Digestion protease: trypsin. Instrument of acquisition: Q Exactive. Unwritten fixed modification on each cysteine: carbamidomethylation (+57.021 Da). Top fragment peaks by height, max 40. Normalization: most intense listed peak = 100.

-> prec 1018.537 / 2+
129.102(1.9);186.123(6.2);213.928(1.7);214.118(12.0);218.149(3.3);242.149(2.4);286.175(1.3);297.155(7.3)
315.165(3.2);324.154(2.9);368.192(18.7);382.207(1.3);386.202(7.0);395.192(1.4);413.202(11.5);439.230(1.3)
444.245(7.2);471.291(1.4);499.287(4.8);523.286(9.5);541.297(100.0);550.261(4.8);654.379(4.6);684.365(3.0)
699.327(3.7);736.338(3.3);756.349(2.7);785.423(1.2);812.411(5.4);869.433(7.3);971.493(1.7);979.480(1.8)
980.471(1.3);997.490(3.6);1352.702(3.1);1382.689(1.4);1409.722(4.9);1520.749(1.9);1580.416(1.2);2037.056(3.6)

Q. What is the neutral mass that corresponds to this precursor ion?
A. Computed: 2035.059 Da. Method: (m/z − 1.00728) × 2.

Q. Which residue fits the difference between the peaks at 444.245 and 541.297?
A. The peaks are 97.052 apart, matching proline (P) with residue mass 97.053.

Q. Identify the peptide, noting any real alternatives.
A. NVTAIQGPGGK[Acetyl]WMIPPEAK (99%)

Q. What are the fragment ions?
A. 129.102 [y1-18]; 186.123 [a2]; 214.118 [b2]; 218.149 [y2]; 242.149 [IQ internal]; 286.175 [TAI internal]; 297.155 [b3-18]; 315.165 [b3]; 324.154 [PPE internal]; 368.192 [b4-18]; 382.207 [PGGK[Acetyl] internal]; 386.202 [b4]; 395.192 [PPEA internal]; 444.245 [y4]; 471.291 [a5]; 499.287 [b5]; 523.286 [y5-18]; 541.297 [y5]; 654.379 [y6]; 684.365 [b7]; 699.327 [PGGK[Acetyl]WM internal]; 785.423 [y7]; 971.493 [y8]; 1352.702 [y12]; 1382.689 [b13]; 1409.722 [y13]; 1520.749 [y14-17]